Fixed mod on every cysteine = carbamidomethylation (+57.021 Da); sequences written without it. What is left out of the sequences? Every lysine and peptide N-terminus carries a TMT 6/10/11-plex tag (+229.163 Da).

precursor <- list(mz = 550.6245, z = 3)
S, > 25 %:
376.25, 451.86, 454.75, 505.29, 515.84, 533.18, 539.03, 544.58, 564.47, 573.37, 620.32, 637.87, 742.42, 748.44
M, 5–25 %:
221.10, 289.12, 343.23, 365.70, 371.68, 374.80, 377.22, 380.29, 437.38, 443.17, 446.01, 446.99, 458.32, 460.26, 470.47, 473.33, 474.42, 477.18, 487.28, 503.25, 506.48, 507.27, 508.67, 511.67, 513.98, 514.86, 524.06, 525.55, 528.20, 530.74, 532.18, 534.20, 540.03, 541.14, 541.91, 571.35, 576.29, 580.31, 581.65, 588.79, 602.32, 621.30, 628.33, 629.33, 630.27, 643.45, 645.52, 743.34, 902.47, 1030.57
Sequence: IDLGNCQDEK
Estimated confidence: confident, 99%
Mods: only the fixed ones
Formula: C63[13C]8H118N16[15N]2O24S
Precursor mass error: +1.2 ppm
Matched intensity: 62%
Cleavages seen: 9 of 9
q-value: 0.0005
From protein: LIM and calponin homology domains-containing protein 1 (LIMCH1, Q9UPQ0)
Taxon: Homo sapiens
Observed mass: 1648.852 Da
Identified fragments: 343.23 (b1); 371.68 (b5++); 374.80 (y4++); 376.25 (y1); 377.22 (y1 13C); 451.86 (b6++); 454.75 (y5++); 458.32 (b2); 487.28 (y2-H2O); 505.29 (y2); 506.48 (y2 13C); 511.67 (y6++); 515.84 (b7++); 544.58 (parent-H2O+++); 564.47 (b8-H2O++); 571.35 (b3); 573.37 (b8++); 602.32 (y3-H2O); 620.32 (y3); 621.30 (y3 13C); 628.33 (b4); 637.87 (b9++); 742.42 (b5); 743.34 (b5 13C); 748.44 (y4); 902.47 (b6); 1030.57 (b7)

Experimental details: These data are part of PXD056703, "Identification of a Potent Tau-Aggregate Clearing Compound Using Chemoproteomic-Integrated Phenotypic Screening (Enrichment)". The sample analysed here came from Homo sapiens. Sample details: strain: SH-SY5Y; material: cell lysate; extract: streptavidin enrichment of probe-labelled proteins. Protease used: trypsin. The measurements used Orbitrap Fusion Lumos as the mass spectrometer and CID for fragmentation. Expect fragment mass errors of up to 0.5 m/z.